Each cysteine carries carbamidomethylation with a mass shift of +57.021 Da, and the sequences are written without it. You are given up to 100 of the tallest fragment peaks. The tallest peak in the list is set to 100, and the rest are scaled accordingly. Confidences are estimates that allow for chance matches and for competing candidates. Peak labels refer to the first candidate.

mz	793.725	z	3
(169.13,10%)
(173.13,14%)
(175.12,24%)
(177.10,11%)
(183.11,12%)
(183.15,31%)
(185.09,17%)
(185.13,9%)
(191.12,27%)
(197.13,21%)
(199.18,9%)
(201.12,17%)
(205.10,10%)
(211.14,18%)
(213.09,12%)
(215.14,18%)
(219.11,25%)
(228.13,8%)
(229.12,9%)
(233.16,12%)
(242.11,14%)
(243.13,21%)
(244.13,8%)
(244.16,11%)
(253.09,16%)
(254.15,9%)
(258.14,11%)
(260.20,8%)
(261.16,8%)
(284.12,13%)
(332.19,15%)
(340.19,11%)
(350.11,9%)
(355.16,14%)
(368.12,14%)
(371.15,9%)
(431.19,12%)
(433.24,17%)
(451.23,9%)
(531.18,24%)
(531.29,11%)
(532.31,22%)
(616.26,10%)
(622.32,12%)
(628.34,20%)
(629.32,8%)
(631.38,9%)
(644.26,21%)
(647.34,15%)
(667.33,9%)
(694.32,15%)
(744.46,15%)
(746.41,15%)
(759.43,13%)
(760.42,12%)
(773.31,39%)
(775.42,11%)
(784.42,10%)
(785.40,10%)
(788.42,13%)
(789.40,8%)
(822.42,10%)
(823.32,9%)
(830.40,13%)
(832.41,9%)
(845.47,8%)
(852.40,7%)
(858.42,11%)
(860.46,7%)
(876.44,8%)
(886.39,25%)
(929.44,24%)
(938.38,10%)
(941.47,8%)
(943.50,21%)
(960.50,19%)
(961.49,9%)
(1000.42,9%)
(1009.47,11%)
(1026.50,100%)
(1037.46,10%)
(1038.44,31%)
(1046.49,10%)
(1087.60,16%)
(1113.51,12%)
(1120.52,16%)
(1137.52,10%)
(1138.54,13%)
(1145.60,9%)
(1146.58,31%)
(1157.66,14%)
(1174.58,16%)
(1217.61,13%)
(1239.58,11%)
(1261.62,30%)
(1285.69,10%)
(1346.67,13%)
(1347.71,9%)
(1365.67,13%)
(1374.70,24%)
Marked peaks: 253.09 = b2+, 340.19 = int(PIE), 350.11 = b3-H2O+, 355.16 = int(PQE), 368.12 = b3+, 531.18 = b4+, 644.26 = b5+, 694.32 = int(PPQENQ), 773.31 = b6+, 832.41 = y6+, 886.39 = b7+, 929.44 = y7+, 1009.47 = y8-NH3+, 1026.50 = y8+, 1137.52 = y9-H2O+, 1138.54 = y9-NH3+, 1365.67 = y11+
Proposed peptide: HDDYIELKPIEPPQENQWK, near certain
PTMs: none | Formula: C108H159N27O34 | Intensity explained: 25% | Backbone bonds with an ion: 10 of 18 | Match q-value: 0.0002 | Protein's organism: Schistosoma mansoni

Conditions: This one is from Schistosoma mansoni. Sample details: material: male posterior third (back end); time: adult, 45 days after mouse infection; sex: male. The digestion used trypsin.